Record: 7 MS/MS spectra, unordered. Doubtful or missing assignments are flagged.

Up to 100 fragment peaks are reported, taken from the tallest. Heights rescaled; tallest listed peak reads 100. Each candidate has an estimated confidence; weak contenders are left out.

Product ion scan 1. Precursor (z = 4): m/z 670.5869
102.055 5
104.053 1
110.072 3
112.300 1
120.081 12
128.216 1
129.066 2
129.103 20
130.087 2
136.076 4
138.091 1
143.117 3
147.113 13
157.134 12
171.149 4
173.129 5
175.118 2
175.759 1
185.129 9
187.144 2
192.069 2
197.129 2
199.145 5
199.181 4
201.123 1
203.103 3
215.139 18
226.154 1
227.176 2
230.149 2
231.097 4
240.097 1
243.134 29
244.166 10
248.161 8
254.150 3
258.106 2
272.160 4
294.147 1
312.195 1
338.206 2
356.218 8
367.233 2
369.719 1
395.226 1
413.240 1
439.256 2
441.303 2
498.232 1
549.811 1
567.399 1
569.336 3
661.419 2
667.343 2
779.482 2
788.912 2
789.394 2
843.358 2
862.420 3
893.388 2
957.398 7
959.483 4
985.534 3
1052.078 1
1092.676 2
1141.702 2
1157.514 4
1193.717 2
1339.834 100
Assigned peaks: 147.113 y1, 244.166 y2, 862.420 y7, 959.483 y8, 667.343 y11 2+, 243.134 b2, 356.218 b3, 129.103 y1-H2O, 130.087 y1-NH3, 226.154 y2-H2O, 338.206 b3-H2O, 215.139 a2, 102.055 immonium E, 104.053 immonium M, 120.081 immonium F
Possible peptides:
* LELLTEEQFNEM[Oxidation]VKPEDM[Oxidation]VKPK (confidence 0.90)
Cleavages seen: 7 of 21
Source protein: Fumarate hydratase class II (fumC, P07343)
Residues whose order the peaks leave open: L1-E2, L4-E11, M12-K14, E16-K20

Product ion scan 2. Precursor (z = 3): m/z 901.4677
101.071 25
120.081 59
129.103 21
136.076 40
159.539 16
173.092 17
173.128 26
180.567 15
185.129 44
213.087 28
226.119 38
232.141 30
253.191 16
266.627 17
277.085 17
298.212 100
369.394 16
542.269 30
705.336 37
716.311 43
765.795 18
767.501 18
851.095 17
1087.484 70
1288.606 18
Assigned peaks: 232.141 y2, 542.269 y4, 716.311 y5, 1087.484 y8, 185.129 b2, 298.212 b3, 226.119 internal PQ, 101.071 immonium Q, 120.081 immonium F, 136.076 immonium Y
Possible peptides:
* LAILPQSPQAPEGLTVEELC[+71.0371]YFGR (confidence 0.90)
Source protein: Fe(3+)-citrate import ATP-binding protein YfmF (yfmF, O34510)

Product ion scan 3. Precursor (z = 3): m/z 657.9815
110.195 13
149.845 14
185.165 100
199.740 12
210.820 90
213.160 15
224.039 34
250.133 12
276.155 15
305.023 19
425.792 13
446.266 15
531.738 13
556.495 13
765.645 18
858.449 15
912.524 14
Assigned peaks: 276.155 y2, 446.266 y4, 213.160 b2, 185.165 a2
Possible peptides:
* VIGFC[+71.0371]RPEQM[+15.9949]YDVAEK (confidence 0.60)

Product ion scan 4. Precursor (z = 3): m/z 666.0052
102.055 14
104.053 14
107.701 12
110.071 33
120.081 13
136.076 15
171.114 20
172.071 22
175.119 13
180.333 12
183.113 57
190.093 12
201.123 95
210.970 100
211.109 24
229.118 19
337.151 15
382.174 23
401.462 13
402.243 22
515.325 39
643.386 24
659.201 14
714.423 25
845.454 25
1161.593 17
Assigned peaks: 175.119 y1, 402.243 y3, 515.325 y4, 643.386 y5, 714.423 y6, 845.454 y7, 1161.593 y11, 229.118 b2, 211.109 b2-H2O, 382.174 b4-H2O, 102.055 a1, 201.123 a2, 172.071 internal GN, 104.053 immonium M, 110.071 immonium H
Possible peptides:
* EVGNIGAGHSASAMAQLLNR (confidence 0.90)
Cleavages seen: 8 of 19
Source protein: CheY-P phosphatase CheC (cheC, P40403)
Residues whose order the peaks leave open: E1-V2, G3-H9, S10-A13, L18-N19

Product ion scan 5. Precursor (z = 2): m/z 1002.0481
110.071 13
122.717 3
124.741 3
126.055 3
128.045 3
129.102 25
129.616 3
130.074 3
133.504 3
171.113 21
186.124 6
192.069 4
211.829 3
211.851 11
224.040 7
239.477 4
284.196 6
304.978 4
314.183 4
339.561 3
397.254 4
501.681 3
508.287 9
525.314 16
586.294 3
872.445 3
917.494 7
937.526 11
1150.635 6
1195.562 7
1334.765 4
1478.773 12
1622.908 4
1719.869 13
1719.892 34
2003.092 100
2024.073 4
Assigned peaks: 397.254 y3, 525.314 y4, 1150.635 y10, 1334.765 y12, 1719.892 y16, 171.113 b2, 284.196 b3, 1478.773 b15, 872.445 b17 2+, 129.102 y1-H2O, 508.287 y4-NH3, 2003.092 p, 110.071 immonium H
Possible peptides:
* VALPGGC[+71.0371]AIGSRPIDQHLK (confidence 0.90)
Source protein: UDP-N-acetylglucosamine 1-carboxyvinyltransferase 1 (murAA, P70965)

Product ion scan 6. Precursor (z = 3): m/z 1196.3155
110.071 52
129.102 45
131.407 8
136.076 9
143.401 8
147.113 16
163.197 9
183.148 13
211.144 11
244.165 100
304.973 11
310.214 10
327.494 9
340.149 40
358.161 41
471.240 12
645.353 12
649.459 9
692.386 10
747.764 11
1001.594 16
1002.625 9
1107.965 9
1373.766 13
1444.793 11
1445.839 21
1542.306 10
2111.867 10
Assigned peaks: 147.113 y1, 244.165 y2, 692.386 y6, 1001.594 y9, 1373.766 y13, 1444.793 y14, 358.161 b3, 471.240 b4, 129.102 y1-H2O, 340.149 b3-H2O, 183.148 internal PL-CO, 211.144 internal PL, 110.071 immonium H, 136.076 immonium Y
Possible peptides:
* ELDIKETYVFELDLHALLAAETAPLVYTAIPK (confidence 0.90)
Cleavages seen: 8 of 31
Source protein: Phenylalanine--tRNA ligase beta subunit (pheT, P17922)
Residues whose order the peaks leave open: E1-D3, K5-L18, A20-A23, P24-V26, Y27-I30

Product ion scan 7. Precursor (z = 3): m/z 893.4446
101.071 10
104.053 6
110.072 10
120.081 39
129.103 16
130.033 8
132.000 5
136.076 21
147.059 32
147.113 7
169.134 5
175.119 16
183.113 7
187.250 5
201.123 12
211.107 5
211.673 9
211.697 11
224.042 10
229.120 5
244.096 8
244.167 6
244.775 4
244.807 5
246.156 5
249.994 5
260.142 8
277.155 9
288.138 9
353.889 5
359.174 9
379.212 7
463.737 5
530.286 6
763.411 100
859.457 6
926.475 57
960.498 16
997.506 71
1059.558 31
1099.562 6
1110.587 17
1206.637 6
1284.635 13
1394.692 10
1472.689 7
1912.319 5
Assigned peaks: 175.119 y1, 763.411 y6, 926.475 y7, 463.737 y7 2+, 997.506 y8, 1110.587 y9, 1284.635 y10, 1472.689 y12, 379.212 b3, 960.498 b9, 1059.558 b10, 530.286 b10 2+, 1206.637 b11, 1394.692 b13, 244.096 internal EN, 260.142 internal C[+71.0371]I-CO, 277.155 internal YI, 288.138 internal C[+71.0371]I, 359.174 internal C[+71.0371]IA, 101.071 immonium Q, 104.053 immonium M, 110.072 immonium H, 120.081 immonium F, 136.076 immonium Y
Possible peptides:
* IQHPVAAENVFGMC[+71.0371]IAYPNTYIR (confidence 0.90)
Source protein: Uncharacterized protein YfmG (yfmG, O34722)

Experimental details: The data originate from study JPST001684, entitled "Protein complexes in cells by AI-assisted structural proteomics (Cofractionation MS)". The sample was prepared from Bacillus subtilis subsp. subtilis str. 168. Peptides were produced with trypsin as the protease. Instrument = Q Exactive.